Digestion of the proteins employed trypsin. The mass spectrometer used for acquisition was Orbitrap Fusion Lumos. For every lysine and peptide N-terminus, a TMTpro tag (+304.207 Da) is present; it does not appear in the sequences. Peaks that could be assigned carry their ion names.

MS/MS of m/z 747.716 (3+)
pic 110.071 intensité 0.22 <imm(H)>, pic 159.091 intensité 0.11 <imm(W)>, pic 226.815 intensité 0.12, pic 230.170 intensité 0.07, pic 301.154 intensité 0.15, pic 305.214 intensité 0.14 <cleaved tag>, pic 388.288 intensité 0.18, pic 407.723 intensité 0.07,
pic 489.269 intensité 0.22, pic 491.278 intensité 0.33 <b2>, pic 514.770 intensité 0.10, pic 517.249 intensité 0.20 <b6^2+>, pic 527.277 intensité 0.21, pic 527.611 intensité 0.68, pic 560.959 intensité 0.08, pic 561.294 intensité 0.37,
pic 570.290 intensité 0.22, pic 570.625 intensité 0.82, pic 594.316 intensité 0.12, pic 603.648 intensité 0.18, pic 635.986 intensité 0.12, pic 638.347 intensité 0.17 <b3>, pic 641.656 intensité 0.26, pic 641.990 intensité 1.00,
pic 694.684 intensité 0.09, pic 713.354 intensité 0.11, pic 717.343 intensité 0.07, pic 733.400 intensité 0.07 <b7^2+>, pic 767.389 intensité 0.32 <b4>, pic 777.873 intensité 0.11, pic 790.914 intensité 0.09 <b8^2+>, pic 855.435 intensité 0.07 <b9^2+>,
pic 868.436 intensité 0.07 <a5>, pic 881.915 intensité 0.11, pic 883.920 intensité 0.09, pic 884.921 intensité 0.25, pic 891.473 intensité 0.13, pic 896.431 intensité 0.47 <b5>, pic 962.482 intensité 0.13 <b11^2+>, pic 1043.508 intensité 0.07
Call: ADFEEHKDEVDWL [high]
Chemical formula: C89[13C]14H151N19[15N]4O32
Monoisotopic mass: 2240.1247 Da
Cleavages seen: 9 of 12
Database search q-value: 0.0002
Measured neutral mass: 2240.126 Da